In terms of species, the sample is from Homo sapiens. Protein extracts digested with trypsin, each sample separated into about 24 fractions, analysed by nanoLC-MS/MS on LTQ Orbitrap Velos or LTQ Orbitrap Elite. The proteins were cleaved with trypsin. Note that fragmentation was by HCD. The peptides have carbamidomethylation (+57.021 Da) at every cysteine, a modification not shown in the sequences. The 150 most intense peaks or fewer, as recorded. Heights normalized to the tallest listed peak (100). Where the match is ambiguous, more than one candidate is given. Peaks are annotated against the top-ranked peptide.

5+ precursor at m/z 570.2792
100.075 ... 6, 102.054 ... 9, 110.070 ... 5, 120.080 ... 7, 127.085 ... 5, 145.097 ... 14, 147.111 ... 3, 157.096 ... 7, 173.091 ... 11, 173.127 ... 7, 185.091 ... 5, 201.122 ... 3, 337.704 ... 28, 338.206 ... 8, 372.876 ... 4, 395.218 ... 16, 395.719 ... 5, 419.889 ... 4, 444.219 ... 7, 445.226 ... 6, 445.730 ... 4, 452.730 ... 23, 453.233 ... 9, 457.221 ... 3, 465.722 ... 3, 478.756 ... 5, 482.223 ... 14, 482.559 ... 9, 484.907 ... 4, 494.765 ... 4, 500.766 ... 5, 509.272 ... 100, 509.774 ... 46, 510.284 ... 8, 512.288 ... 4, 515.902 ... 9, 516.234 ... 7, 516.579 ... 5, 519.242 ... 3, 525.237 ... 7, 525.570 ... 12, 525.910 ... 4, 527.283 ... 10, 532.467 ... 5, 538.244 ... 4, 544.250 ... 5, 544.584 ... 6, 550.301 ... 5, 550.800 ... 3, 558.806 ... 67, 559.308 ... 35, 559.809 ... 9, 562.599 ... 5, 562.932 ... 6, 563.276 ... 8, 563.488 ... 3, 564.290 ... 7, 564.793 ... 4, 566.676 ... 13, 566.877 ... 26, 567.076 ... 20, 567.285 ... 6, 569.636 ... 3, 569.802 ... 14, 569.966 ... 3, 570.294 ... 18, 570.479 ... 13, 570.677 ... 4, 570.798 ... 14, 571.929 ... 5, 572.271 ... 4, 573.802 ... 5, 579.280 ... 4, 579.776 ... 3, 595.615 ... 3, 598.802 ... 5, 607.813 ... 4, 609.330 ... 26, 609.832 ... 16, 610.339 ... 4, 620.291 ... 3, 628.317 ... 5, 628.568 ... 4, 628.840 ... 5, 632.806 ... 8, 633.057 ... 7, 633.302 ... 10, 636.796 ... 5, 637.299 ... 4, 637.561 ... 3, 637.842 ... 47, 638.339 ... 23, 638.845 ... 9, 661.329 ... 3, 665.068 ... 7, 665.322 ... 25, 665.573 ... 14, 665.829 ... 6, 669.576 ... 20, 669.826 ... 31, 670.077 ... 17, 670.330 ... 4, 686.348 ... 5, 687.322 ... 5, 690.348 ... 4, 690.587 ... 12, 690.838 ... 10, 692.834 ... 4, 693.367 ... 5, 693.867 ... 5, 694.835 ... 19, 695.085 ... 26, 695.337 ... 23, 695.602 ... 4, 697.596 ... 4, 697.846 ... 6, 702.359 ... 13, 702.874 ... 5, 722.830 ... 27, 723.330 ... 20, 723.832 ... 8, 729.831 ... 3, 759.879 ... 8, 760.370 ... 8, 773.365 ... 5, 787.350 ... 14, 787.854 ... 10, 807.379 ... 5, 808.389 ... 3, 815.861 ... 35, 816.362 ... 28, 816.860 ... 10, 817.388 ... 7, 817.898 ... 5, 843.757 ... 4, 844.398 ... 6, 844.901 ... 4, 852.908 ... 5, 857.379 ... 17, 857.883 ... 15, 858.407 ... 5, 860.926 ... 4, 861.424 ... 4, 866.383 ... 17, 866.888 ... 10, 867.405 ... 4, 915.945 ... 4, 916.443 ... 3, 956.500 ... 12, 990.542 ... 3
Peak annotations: 102.05 imm(E); 110.07 imm(H); 120.08 imm(F); 145.10 a2; 147.11 y1; 173.09 b2; 173.13 int. TV-CO; 201.12 int. TV; 337.70 y6 2+; 338.21 y6 2+ isotope; 372.88 y10 3+; 395.22 y7 2+; 395.72 y7 2+ isotope; 444.22 y8-NH3 2+; 452.73 y8 2+; 453.23 y8 2+ isotope; 457.22 b4; 482.22 b12 3+; 482.56 b12 3+ isotope; 509.27 y9 2+; 509.77 y9 2+ isotope; 525.24 b13 3+; 525.57 b13 3+ isotope; 525.91 b13 3+ 2nd isotope; 558.81 y10 2+; 559.31 y10 2+ isotope; 559.81 y10 2+ 2nd isotope; 564.29 b9 2+; 564.79 b9 2+ isotope; 566.68 p-H2O 5+; 566.88 p-NH3 5+; 567.08 p-NH3 5+ isotope; 598.80 b10-H2O 2+; 609.33 y11 2+; 609.83 y11 2+ isotope; 610.34 y11 2+ 2nd isotope; 628.84 y12-H2O 2+; 637.84 y12 2+; 638.34 y12 2+ isotope; 638.85 y12 2+ 2nd isotope; 665.32 b11 2+; 665.83 b11 2+ isotope; 702.36 y13 2+; 722.83 b12 2+; 723.33 b12 2+ isotope; 723.83 b12 2+ 2nd isotope; 759.88 y14 2+; 787.35 b13 2+; 787.85 b13 2+ isotope; 815.86 b14 2+; 816.36 b14 2+ isotope; 816.86 b14 2+ 2nd isotope; 817.39 y15 2+; 857.38 b15-H2O 2+; 857.88 b15-H2O 2+ isotope; 866.38 b15 2+; 866.89 b15 2+ isotope
Proposed peptide: ATFHYRTLHSDDEGTVLDDSRARGK (confidence 99%)
Modified residues: none
Chemical formula: C120H187N39O42
Calculated mass: 2846.3696 Da
Error: -3.5 ppm
Matched intensity: 60%
Bonds covered: 14 of 24
Source protein: AH receptor-interacting protein (AIP, O00170)
Location: 34-58
Residues the ladder does not order: A1-T2, F3-H4, Y5-H9, S20-G24